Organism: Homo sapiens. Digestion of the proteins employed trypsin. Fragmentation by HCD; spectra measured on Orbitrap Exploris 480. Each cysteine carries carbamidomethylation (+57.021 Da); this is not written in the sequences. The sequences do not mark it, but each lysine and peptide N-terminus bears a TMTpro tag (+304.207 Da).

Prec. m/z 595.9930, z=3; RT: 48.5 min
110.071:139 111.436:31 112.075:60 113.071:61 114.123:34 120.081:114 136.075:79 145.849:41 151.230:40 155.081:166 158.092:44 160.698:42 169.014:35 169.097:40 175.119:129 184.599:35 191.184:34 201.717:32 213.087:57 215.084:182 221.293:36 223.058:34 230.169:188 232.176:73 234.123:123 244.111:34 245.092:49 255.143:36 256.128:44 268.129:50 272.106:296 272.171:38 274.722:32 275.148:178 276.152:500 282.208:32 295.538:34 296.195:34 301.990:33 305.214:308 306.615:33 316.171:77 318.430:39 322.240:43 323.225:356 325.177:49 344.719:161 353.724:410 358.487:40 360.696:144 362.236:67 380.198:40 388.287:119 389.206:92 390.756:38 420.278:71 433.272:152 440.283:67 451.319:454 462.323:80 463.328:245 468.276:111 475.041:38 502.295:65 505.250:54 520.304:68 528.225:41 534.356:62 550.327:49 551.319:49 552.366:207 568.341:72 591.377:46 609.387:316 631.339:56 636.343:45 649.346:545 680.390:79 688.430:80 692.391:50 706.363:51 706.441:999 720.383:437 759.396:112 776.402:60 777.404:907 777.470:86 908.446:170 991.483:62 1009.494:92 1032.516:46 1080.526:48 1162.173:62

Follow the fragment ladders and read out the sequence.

The precursor ion at m/z 595.9930 carries charge 3+, so its neutral mass is 1784.957 Da.

y fragments, read from the C-terminus, starting with one water and one proton (19.018):
y1 451.319: +432.301 = K(+304.21)
y2 552.366: +101.047 = T
y3 609.387: +57.021 = G
y4 706.441: +97.054 = P
y5 777.470: +71.029 = A
MH+ - last y ion: 1008.49 = a gap of unknown composition

Here is the b series, read from the N-terminus and starting from a proton (1.007):
b1 362.236: +361.229 = G with the terminal +304.21
b2 433.272: +71.036 = A
b3 520.304: +87.032 = S
b4 649.346: +129.042 = a mass that would fit E
b5 720.383: +71.037 = A
b6 777.404: +57.021 = G
b7 908.446: +131.042 = M
b8 1009.494: +101.048 = T
b9 1080.526: +71.032 = A

Combined: GAS<129.042>AGMTAPGTK. These steps give only the mass of each gap.

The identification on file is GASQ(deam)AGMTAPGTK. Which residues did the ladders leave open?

129.042: Q(deam), 129.043 by calculation
The peptide's calculated mass is 1784.959 Da.

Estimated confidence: confident, 99%
Peak identities: 155.08 is internal-PG, 169.10 is internal-AP, 256.13 is internal-PGT, 296.20 is y3-H2O++, 305.21 is whole tag, 344.72 is y4-H2O++, 353.72 is y4++, 362.24 is b1, 433.27 is b2, 451.32 is y1, 502.30 is b3-H2O, 520.30 is b3, 534.36 is y2-H2O, 552.37 is y2, 591.38 is y3-H2O, 609.39 is y3, 631.34 is b4-H2O, 649.35 is b4, 688.43 is y4-H2O, 692.39 is a5, 706.44 is y4, 720.38 is b5, 759.40 is b6-H2O, 777.40 is b6, 777.47 is y5, 908.45 is b7, 991.48 is b8-H2O, 1009.49 is b8, 1080.53 is b9